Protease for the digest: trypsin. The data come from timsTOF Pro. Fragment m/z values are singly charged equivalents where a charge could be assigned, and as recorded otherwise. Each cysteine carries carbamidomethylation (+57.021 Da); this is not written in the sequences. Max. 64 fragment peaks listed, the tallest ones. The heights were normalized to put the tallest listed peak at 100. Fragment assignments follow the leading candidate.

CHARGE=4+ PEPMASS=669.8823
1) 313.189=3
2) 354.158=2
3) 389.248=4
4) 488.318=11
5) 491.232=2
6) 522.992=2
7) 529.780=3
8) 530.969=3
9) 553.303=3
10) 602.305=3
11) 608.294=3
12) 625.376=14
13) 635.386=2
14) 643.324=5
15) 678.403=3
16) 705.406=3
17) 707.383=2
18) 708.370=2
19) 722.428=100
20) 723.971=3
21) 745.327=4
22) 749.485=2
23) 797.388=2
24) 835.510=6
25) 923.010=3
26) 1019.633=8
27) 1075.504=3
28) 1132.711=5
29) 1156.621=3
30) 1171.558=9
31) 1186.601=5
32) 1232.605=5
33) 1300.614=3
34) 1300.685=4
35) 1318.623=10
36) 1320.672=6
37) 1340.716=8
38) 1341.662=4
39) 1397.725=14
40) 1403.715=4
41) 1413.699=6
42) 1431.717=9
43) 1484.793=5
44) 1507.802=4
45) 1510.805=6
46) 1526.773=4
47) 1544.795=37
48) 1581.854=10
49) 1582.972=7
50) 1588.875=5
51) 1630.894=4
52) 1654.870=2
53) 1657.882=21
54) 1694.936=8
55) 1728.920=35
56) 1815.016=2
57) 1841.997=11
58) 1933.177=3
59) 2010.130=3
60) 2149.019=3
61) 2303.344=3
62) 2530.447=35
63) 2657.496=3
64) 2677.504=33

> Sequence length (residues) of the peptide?
Number of residues: 23.

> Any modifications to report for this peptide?
No, none to report.

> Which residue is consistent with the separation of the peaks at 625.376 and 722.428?
Taking the difference yields 97.052, in agreement with proline (P), residue mass 97.053.

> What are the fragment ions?
389.248 -> y3+ +TIR; 488.318 -> y4+ +V; 625.376 -> y5+ +H; 313.189 -> y5++; 722.428 -> y6+ +P; 835.510 -> y7+ +I; 1019.633 -> y9+ +AI; 1132.711 -> y10+ +L; 1582.972 -> y14+; 2303.344 -> y20+; 745.327 -> b6+; 491.232 -> b8++ +HV; 1318.623 -> b11+ +LHS; 1431.717 -> b12+ +L; 1544.795 -> b13+ +L; 1657.882 -> b14+ +L; 553.303 -> b14+++; 1728.920 -> b15+ +A; 1841.997 -> b16+ +I; 705.406 -> y6-NH3+; 1300.614 -> b11-H2O+; 1413.699 -> b12-H2O+; 1526.773 -> b13-H2O+; 1403.715 -> a12+

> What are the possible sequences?
FPEAYHHVLHSLLLAIIPHVTIR (confident)

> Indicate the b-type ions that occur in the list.
b6, b8, b11, b12, b13, b14, b15 and b16.

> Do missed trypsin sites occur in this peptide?
The peptide contains none.